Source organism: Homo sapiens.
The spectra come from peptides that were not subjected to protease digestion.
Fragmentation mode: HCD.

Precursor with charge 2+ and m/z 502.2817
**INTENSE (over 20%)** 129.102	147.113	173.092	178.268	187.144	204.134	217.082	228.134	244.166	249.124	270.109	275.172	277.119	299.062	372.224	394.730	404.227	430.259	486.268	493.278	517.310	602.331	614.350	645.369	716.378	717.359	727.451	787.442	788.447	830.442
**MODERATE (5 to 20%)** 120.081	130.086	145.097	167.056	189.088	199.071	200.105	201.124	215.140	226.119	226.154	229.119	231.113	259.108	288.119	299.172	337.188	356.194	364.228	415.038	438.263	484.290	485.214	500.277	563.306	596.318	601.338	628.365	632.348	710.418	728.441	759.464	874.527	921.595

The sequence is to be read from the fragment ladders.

Precursor: m/z 502.2817; charge: 2+; neutral mass: 1002.549 Da.

y ladder from the C-terminus, baseline water + proton = 19.018:
y1 147.113: +128.095 = K
y2 275.172: +128.059 = Q
y3 372.224: +97.052 = P
y4 486.268: +114.044 = N
y6 727.451: +241.183 = a gap consistent with K + L/I
y7 874.527: +147.076 = F
Between the last y ion and the whole peptide (MH+): 129.03 = E

b series read N-terminus first; origin at a proton (1.007):
b2 277.119: +276.112 = a gap consistent with E + F
b? 632.348: +355.229 = an unresolved gap
MH+ - H2O - last b ion: 353.20 = an unresolved gap

These steps get as far as EF{241.183}NPQK, leaving the gaps open.

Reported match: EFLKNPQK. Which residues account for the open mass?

241.183 Da is LK, whose residues add up to 241.179.
Whole peptide: calculated 1002.550 Da, measured 1002.549.

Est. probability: 0.99
Peak identities:
- y1, 147.113
- y2, 275.172
- y3, 372.224
- y4, 486.268
- y6, 727.451
- y6++, 364.228
- y7, 874.527
- b2, 277.119
- b5, 632.348
- y1-H2O, 129.102
- y1-NH3, 130.086
- y5-NH3++, 299.172
- y6-NH3, 710.418
- b2-H2O, 259.108
- b6-H2O++, 356.194
- a2, 249.124
- precursor-H2O++, 493.278
- imm(F), 120.081